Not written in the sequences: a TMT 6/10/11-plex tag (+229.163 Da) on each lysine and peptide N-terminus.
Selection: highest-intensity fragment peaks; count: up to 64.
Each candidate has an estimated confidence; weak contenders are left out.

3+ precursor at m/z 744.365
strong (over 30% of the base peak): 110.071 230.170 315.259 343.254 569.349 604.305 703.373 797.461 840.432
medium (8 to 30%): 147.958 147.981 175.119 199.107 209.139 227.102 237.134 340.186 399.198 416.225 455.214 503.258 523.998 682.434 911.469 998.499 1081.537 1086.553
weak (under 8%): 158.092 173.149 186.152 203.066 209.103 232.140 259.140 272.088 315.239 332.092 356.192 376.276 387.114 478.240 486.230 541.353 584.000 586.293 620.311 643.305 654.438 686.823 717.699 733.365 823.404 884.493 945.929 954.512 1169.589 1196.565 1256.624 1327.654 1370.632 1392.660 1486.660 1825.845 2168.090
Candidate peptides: {"IPEIDSSDM[Oxidation]SAHVTSPSGR": 0.99}
Formula: C89[13C]4H152N25[15N]O35S
Calculated monoisotopic mass: 2230.0739 Da
Explained intensity: 85%
Cleavages seen: 15 of 18
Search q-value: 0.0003
Protein match: Filamin B (FLNB, A0A8C0PEU4)
Protein positions: 2152-2170
Neutral mass: 2230.073 Da
Annotated peaks: whole tag (230.170); y6 (604.305); b1 (343.254); y7 (703.373); a1 (315.259); y8 (840.432); imm H (110.071); b3 (569.349); b5 (797.461); y4 (416.225); int. PE (227.102); y5 (503.258); b4 (682.434); y4-NH3 (399.198); b8 (1086.553); int. PE-CO (199.107); int. HV-CO (209.139); y1 (175.119); int. HV (237.134); y10 (998.499); int. PEID (455.214); y9 (911.469); y11-CH4SO (1081.537); int. PEI (340.186); b6 (884.493); int. AH (209.103); b11-CH4SO (1327.654); b10-CH4SO (1256.624); y14-CH4SO (1370.632); y2 (232.140); y8-NH3 (823.404); y6-H2O (586.293); int. DS (203.066); y1-NH3 (158.092); y5-NH3 (486.230); a3 (541.353); a4 (654.438); y12-CH4SO (1196.565); b9-CH4SO (1169.589)

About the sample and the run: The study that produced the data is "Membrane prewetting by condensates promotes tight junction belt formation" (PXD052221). The sample material stems from Canis lupus familiaris. Conditions of this sample: strain: MDCK-II. The protease used was trypsin. MS instrument: Orbitrap Fusion Lumos.